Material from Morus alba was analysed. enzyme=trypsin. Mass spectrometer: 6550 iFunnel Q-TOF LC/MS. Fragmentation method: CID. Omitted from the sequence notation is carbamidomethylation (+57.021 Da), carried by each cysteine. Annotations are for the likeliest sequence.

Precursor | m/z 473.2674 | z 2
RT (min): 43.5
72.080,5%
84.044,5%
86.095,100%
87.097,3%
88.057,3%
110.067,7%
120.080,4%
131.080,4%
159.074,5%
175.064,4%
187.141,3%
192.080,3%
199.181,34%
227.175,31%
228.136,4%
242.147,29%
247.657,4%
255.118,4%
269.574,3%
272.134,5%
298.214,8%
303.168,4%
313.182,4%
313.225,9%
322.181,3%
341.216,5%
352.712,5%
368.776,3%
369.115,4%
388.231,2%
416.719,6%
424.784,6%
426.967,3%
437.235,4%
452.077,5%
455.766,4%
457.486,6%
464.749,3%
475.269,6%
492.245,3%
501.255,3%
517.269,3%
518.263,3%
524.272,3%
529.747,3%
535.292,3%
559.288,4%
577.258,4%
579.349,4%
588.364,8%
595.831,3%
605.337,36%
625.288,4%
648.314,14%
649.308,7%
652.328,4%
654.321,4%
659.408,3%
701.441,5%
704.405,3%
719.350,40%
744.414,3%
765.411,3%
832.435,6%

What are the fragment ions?
517.269 is y4, 648.314 is y5, 719.350 is y6, 832.435 is y7, 416.719 is y7++, 227.175 is b2, 298.214 is b3, 272.134 is y2-NH3, 199.181 is a2, 464.749 is precursor-NH3++, 228.136 is int(IN), 86.095 is Imm-L/I, 87.097 is Imm-L/I isotope

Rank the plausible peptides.
ILAMDINR - fairly high

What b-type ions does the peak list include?
b2 and b3.

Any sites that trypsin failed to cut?
Missed sites: 0.

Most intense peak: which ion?
The identity of the m/z 86.095 peak is Imm-L/I: the immonium ion of leucine or isoleucine.

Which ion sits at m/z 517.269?
m/z 517.269 is assigned as y4, that is, the last 4 residues (DINR), charge 1+.